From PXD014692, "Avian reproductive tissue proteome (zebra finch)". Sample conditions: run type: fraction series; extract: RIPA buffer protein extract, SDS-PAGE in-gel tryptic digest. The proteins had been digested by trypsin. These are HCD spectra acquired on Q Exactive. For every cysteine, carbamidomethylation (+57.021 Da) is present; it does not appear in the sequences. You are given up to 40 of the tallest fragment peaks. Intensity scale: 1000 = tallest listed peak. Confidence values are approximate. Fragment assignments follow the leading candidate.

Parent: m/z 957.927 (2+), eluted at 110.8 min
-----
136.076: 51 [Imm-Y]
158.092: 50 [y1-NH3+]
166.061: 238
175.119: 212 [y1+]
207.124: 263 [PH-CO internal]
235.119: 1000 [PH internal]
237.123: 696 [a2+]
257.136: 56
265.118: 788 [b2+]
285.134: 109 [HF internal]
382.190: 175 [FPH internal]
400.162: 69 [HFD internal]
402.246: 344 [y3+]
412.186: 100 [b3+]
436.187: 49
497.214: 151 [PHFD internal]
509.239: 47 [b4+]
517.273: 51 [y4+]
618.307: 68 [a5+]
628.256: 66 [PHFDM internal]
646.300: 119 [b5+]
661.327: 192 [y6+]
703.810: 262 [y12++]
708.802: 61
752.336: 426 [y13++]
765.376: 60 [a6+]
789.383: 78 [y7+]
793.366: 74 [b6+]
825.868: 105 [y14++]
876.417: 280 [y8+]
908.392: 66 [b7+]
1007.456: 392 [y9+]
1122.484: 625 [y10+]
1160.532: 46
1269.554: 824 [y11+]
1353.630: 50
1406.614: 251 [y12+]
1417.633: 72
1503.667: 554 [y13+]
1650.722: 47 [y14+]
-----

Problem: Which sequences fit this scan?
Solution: TYFPHFDMSQGSDQVR
Posterior probability: 99%
Other contenders: n/a

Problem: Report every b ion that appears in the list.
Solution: b2, b3, b4, b5, b6 and b7.